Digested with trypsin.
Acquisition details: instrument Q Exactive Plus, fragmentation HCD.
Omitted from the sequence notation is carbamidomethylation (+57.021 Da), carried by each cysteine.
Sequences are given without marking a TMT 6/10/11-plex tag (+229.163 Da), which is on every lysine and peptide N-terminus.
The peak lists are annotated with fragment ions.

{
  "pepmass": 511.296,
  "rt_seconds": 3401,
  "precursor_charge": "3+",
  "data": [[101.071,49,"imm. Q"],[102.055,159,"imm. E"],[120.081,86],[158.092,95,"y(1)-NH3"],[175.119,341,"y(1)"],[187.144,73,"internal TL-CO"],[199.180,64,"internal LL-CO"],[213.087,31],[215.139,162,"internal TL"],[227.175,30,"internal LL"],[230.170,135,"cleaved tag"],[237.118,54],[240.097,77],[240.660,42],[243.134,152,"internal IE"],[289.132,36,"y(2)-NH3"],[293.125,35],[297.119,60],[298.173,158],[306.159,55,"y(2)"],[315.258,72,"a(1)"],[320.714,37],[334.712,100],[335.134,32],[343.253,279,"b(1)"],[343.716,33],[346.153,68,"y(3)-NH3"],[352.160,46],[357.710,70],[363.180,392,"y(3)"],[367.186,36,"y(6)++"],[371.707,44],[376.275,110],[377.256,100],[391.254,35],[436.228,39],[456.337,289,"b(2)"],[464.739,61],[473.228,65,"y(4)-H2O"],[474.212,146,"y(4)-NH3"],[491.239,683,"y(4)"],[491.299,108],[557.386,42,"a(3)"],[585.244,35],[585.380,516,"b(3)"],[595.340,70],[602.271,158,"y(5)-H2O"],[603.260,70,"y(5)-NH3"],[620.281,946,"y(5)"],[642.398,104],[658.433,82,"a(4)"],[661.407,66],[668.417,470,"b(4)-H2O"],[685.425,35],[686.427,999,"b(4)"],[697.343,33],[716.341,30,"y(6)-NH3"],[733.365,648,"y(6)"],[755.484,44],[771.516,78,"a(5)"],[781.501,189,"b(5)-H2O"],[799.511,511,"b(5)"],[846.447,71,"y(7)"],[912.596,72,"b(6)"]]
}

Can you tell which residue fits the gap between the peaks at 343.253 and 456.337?
Measured gap 113.084 versus residue mass 113.084: a match to leucine or isoleucine (L/I).

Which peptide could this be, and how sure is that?
IIETLLEQGMR (99%)

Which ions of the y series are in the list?
y1, y2, y3, y4, y5, y6 and y7.

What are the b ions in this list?
b1, b2, b3, b4, b5 and b6.

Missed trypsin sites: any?
No, none.

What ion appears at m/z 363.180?
The m/z 363.180 peak is y(3), meaning the last 3 residues (GMR), charge 1+.